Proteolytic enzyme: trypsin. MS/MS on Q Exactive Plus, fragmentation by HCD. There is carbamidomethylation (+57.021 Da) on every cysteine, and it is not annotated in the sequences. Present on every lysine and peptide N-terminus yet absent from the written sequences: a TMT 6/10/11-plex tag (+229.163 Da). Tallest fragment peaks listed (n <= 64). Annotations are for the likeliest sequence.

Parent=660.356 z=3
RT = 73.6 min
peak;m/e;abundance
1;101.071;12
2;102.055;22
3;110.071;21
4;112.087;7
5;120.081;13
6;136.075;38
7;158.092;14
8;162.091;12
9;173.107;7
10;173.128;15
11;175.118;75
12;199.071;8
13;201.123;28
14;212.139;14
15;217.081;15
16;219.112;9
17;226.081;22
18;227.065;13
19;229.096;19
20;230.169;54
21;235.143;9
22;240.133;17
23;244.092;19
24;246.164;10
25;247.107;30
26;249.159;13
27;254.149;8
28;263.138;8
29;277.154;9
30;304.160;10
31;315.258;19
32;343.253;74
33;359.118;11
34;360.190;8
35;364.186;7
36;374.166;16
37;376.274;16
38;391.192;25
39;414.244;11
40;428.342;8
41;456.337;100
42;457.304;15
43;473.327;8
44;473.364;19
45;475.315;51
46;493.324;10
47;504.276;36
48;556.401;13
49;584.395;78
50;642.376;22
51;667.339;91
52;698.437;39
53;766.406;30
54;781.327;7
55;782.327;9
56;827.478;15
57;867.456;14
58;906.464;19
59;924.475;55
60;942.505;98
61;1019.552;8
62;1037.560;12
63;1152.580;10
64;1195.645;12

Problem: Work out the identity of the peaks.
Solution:
* 101.071 = immonium Q
* 102.055 = immonium E
* 112.087 = immonium R-NH3
* 136.075 = immonium Y
* 158.092 = y1-NH3
* 173.128 = TV-CO internal
* 175.118 = y1
* 199.071 = SE-H2O internal
* 201.123 = TV internal
* 217.081 = SE internal
* 226.081 = NE-H2O internal
* 230.169 = intact tag
* 235.143 = VY-CO internal
* 244.092 = NE internal
* 249.159 = YL-CO internal
* 263.138 = VY internal
* 277.154 = YL internal
* 304.160 = y2
* 315.258 = a1
* 343.253 = b1
* 359.118 = NED internal
* 364.186 = TVY internal
* 374.166 = y3-NH3
* 391.192 = y3
* 428.342 = a2
* 456.337 = b2
* 504.276 = y4
* 556.401 = a3
* 584.395 = b3
* 667.339 = y5
* 698.437 = b4
* 766.406 = y6
* 827.478 = b5
* 867.456 = y7
* 906.464 = y8-H2O
* 924.475 = y8
* 942.505 = b6
* 1019.552 = y9-H2O
* 1037.560 = y9
* 1152.580 = y10
* 1195.645 = b9-H2O

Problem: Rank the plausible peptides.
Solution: LLQNEDLGTVYLSER - very strong, 99%

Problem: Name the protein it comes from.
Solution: Pre-rRNA-processing protein TSR1 homolog (Tsr1, Q5SWD9), residues 102 to 116.

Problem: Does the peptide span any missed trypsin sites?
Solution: No missed sites.

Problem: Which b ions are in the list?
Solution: b1, b2, b3, b4, b5 and b6.

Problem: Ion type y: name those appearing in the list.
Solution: y1, y2, y3, y4, y5, y6, y7, y8, y9 and y10.